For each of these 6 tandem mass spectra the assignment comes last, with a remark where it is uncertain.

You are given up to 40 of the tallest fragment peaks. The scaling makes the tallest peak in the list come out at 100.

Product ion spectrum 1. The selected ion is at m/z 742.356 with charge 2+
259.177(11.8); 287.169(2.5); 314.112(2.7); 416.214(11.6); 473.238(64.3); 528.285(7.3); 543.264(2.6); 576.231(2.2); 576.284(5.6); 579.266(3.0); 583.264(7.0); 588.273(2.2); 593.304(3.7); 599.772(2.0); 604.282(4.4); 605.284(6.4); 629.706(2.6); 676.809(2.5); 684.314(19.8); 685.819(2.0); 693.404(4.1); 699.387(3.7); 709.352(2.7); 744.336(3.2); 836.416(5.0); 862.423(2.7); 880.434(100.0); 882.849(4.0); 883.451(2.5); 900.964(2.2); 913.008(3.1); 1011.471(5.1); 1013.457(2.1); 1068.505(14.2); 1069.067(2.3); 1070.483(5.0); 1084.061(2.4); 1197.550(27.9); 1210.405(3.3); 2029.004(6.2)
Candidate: [Delta:H(2)C(2)]-IFEGMPVTFTC[Carbamidomethyl]R
Est. probability: 85%
Runners-up: none of these 15%
PTMs: an acetaldehyde adduct on the N-terminus and carbamidomethylation on C11
Monoisotopic mass: 1482.6999 Da
Intensity explained: 75%
Taxon: Homo sapiens
Order not fixed by the main ion series: I1-F2, P6-V7, F9-R12
Matched peaks:
259.177(11.8) <a2+>; 287.169(2.5) <?>; 314.112(2.7) <?>; 416.214(11.6) <b3+>; 473.238(64.3) <b4+>; 528.285(7.3) <?>; 543.264(2.6) <?>; 576.231(2.2) <?>; 576.284(5.6) <a5+>; 579.266(3.0) <?>; 583.264(7.0) <y4+>; 588.273(2.2) <?>; 593.304(3.7) <?>; 599.772(2.0) <?>; 604.282(4.4) <b5+>; 605.284(6.4) <?>; 629.706(2.6) <?>; 676.809(2.5) <?>; 684.314(19.8) <y5+>; 685.819(2.0) <?>; 693.404(4.1) <?>; 699.387(3.7) <?>; 709.352(2.7) <?>; 744.336(3.2) <?>; 836.416(5.0) <?>; 862.423(2.7) <y7-H2O+>; 880.434(100.0) <y7+>; 882.849(4.0) <?>; 883.451(2.5) <b8-H2O+>; 900.964(2.2) <?>; 913.008(3.1) <?>; 1011.471(5.1) <y8+>; 1013.457(2.1) <?>; 1068.505(14.2) <y9+>; 1069.067(2.3) <?>; 1070.483(5.0) <?>; 1084.061(2.4) <?>; 1197.550(27.9) <y10+>; 1210.405(3.3) <?>; 2029.004(6.2) <?>

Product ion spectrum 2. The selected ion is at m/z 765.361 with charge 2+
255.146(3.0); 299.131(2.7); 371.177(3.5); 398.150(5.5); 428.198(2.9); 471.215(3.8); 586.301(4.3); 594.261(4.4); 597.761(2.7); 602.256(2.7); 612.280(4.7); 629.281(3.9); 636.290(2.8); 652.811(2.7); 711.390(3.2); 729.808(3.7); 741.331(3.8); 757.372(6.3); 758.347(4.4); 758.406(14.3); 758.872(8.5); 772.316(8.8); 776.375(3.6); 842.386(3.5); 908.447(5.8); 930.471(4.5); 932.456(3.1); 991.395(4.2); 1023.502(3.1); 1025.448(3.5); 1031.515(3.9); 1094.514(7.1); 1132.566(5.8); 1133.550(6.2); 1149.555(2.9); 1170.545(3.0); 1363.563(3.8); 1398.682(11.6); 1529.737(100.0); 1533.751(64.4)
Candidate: MHETLC[Carbamidomethyl]PGVTDAAK
Est. probability: 85%
Runners-up: none of these 15%
PTMs: carbamidomethylation on C6
Monoisotopic mass: 1528.7014 Da
Intensity explained: 18%
Taxon: Homo sapiens
Order not fixed by the main ion series: H2-E3, P7-V9, T10-K14
Matched peaks:
255.146(3.0) <?>; 299.131(2.7) <?>; 371.177(3.5) <?>; 398.150(5.5) <b3+>; 428.198(2.9) <?>; 471.215(3.8) <?>; 586.301(4.3) <?>; 594.261(4.4) <b5-H2O+>; 597.761(2.7) <?>; 602.256(2.7) <?>; 612.280(4.7) <b5+>; 629.281(3.9) <?>; 636.290(2.8) <?>; 652.811(2.7) <?>; 711.390(3.2) <?>; 729.808(3.7) <?>; 741.331(3.8) <?>; 757.372(6.3) <?>; 758.347(4.4) <?>; 758.406(14.3) <y8+>; 758.872(8.5) <?>; 772.316(8.8) <b6+>; 776.375(3.6) <?>; 842.386(3.5) <?>; 908.447(5.8) <?>; 930.471(4.5) <?>; 932.456(3.1) <?>; 991.395(4.2) <?>; 1023.502(3.1) <?>; 1025.448(3.5) <b9+>; 1031.515(3.9) <y10+>; 1094.514(7.1) <?>; 1132.566(5.8) <y11+>; 1133.550(6.2) <?>; 1149.555(2.9) <?>; 1170.545(3.0) <?>; 1363.563(3.8) <?>; 1398.682(11.6) <y13+>; 1529.737(100.0) <?>; 1533.751(64.4) <?>

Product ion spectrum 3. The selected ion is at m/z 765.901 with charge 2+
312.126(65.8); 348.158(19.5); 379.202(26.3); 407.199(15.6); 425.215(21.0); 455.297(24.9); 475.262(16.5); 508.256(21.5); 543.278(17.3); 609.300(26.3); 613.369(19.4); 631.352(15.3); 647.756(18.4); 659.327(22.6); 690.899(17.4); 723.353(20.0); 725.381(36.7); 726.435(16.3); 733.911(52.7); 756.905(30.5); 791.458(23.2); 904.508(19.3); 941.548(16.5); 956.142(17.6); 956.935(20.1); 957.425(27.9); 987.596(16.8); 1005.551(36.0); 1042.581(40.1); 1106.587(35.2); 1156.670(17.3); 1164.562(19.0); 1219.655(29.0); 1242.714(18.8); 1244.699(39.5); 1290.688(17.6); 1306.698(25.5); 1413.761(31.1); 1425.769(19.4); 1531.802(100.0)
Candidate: SHSLTTNIM[Oxidation]EILR
Est. probability: 85%
Runners-up: none of these 15%
PTMs: oxidation on M9
Monoisotopic mass: 1529.7872 Da
Intensity explained: 37%
Taxon: Homo sapiens
Order not fixed by the main ion series: S1-H2, N7-R13
Matched peaks:
312.126(65.8) <b3+>; 348.158(19.5) <?>; 379.202(26.3) <?>; 407.199(15.6) <b4-H2O+>; 425.215(21.0) <b4+>; 455.297(24.9) <?>; 475.262(16.5) <?>; 508.256(21.5) <b5-H2O+>; 543.278(17.3) <?>; 609.300(26.3) <b6-H2O+>; 613.369(19.4) <y5-CH4SO+>; 631.352(15.3) <?>; 647.756(18.4) <?>; 659.327(22.6) <?>; 690.899(17.4) <?>; 723.353(20.0) <b7-H2O+>; 725.381(36.7) <?>; 726.435(16.3) <?>; 733.911(52.7) <?>; 756.905(30.5) <p-H2O++>; 791.458(23.2) <?>; 904.508(19.3) <y7+>; 941.548(16.5) <y8-CH4SO+>; 956.142(17.6) <?>; 956.935(20.1) <?>; 957.425(27.9) <?>; 987.596(16.8) <?>; 1005.551(36.0) <y8+>; 1042.581(40.1) <?>; 1106.587(35.2) <y9+>; 1156.670(17.3) <?>; 1164.562(19.0) <?>; 1219.655(29.0) <y10+>; 1242.714(18.8) <?>; 1244.699(39.5) <?>; 1290.688(17.6) <?>; 1306.698(25.5) <y11+>; 1413.761(31.1) <?>; 1425.769(19.4) <y12-H2O+>; 1531.802(100.0) <?>

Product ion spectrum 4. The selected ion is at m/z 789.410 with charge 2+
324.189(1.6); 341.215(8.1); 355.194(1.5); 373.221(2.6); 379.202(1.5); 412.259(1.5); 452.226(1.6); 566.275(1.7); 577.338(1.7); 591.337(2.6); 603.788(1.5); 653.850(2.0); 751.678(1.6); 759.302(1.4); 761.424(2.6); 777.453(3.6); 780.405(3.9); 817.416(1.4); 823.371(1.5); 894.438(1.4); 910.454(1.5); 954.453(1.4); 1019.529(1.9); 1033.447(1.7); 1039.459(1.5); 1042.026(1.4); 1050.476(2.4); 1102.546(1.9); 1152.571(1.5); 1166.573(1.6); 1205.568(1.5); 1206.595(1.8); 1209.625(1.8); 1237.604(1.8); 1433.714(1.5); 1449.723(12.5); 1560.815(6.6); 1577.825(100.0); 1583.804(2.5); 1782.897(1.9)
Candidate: KPFSIEDVEVAPPK with a sodium ion in place of a proton (+21.982 Da) (unlocalised)
Est. probability: 40%
Runners-up: none of these 60%
Matched peaks:
324.189(1.6) <y3-NH3+>; 341.215(8.1) <y3+>; 355.194(1.5) <?>; 373.221(2.6) <b3+>; 379.202(1.5) <?>; 412.259(1.5) <y4+>; 452.226(1.6) <?>; 566.275(1.7) <?>; 577.338(1.7) <?>; 591.337(2.6) <?>; 603.788(1.5) <?>; 653.850(2.0) <?>; 751.678(1.6) <?>; 759.302(1.4) <?>; 761.424(2.6) <y7+>; 777.453(3.6) <?>; 780.405(3.9) <p-H2O++>; 817.416(1.4) <b7+>; 823.371(1.5) <?>; 894.438(1.4) <?>; 910.454(1.5) <?>; 954.453(1.4) <?>; 1019.529(1.9) <?>; 1033.447(1.7) <?>; 1039.459(1.5) <?>; 1042.026(1.4) <?>; 1050.476(2.4) <b9-NH3+>; 1102.546(1.9) <?>; 1152.571(1.5) <?>; 1166.573(1.6) <b10+>; 1205.568(1.5) <?>; 1206.595(1.8) <?>; 1209.625(1.8) <?>; 1237.604(1.8) <b11+>; 1433.714(1.5) <?>; 1449.723(12.5) <y13+>; 1560.815(6.6) <?>; 1577.825(100.0) <p+>; 1583.804(2.5) <?>; 1782.897(1.9) <?>

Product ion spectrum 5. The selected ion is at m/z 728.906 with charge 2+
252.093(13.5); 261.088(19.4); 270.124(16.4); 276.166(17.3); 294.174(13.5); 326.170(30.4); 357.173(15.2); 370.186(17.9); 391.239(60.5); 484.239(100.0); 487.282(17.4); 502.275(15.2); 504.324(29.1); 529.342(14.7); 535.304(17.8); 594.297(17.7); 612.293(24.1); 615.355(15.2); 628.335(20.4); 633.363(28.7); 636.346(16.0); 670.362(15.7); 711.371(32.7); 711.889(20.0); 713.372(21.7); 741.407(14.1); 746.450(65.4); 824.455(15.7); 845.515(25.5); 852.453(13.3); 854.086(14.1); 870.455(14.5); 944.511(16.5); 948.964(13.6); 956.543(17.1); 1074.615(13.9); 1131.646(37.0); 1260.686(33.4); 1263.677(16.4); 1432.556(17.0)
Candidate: [Delta:H(2)C(2)]-VAEGTQVLELPFK
Est. probability: 90%
PTMs: an acetaldehyde adduct on the N-terminus
Monoisotopic mass: 1455.7973 Da
Intensity explained: 60%
Taxon: Homo sapiens
Order not fixed by the main ion series: V1-A2, P11-K13
Matched peaks:
252.093(13.5) <?>; 261.088(19.4) <?>; 270.124(16.4) <?>; 276.166(17.3) <?>; 294.174(13.5) <?>; 326.170(30.4) <b3+>; 357.173(15.2) <?>; 370.186(17.9) <?>; 391.239(60.5) <y3+>; 484.239(100.0) <b5+>; 487.282(17.4) <y8++>; 502.275(15.2) <?>; 504.324(29.1) <y4+>; 529.342(14.7) <?>; 535.304(17.8) <?>; 594.297(17.7) <b6-H2O+>; 612.293(24.1) <b6+>; 615.355(15.2) <y5-H2O+>; 628.335(20.4) <?>; 633.363(28.7) <y5+>; 636.346(16.0) <?>; 670.362(15.7) <?>; 711.371(32.7) <b7+>; 711.889(20.0) <?>; 713.372(21.7) <?>; 741.407(14.1) <?>; 746.450(65.4) <y6+>; 824.455(15.7) <b8+>; 845.515(25.5) <y7+>; 852.453(13.3) <?>; 854.086(14.1) <?>; 870.455(14.5) <?>; 944.511(16.5) <?>; 948.964(13.6) <?>; 956.543(17.1) <y8-NH3+>; 1074.615(13.9) <y9+>; 1131.646(37.0) <y10+>; 1260.686(33.4) <y11+>; 1263.677(16.4) <?>; 1432.556(17.0) <?>

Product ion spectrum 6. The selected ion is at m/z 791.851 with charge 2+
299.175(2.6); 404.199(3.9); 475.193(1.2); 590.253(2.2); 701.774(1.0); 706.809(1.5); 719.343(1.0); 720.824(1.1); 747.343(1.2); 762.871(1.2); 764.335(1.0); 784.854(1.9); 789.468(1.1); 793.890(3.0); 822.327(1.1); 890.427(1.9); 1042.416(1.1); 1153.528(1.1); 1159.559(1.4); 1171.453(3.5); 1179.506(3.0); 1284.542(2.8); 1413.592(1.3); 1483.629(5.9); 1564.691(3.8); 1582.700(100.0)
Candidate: VAQLEAQC[Carbamidomethyl]QEPC[Carbamidomethyl]K + a sodium ion in place of a proton (+21.982 Da) (site open)
Est. probability: 90%
Taxon: Homo sapiens
Matched peaks:
299.175(2.6) <b3+>; 404.199(3.9) <y3+>; 475.193(1.2) <y7++>; 590.253(2.2) <?>; 701.774(1.0) <?>; 706.809(1.5) <y11++>; 719.343(1.0) <?>; 720.824(1.1) <?>; 747.343(1.2) <?>; 762.871(1.2) <?>; 764.335(1.0) <?>; 784.854(1.9) <?>; 789.468(1.1) <?>; 793.890(3.0) <?>; 822.327(1.1) <?>; 890.427(1.9) <?>; 1042.416(1.1) <?>; 1153.528(1.1) <?>; 1159.559(1.4) <?>; 1171.453(3.5) <y9+>; 1179.506(3.0) <b10+>; 1284.542(2.8) <y10+>; 1413.592(1.3) <?>; 1483.629(5.9) <y12+>; 1564.691(3.8) <?>; 1582.700(100.0) <p+>

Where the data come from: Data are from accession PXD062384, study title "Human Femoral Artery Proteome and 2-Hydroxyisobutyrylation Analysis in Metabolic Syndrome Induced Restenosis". Source organism: Homo sapiens. Proteins were digested with trypsin. Which instrument? timsTOF Pro. Charge deconvolution was applied to those fragments whose charge was readable.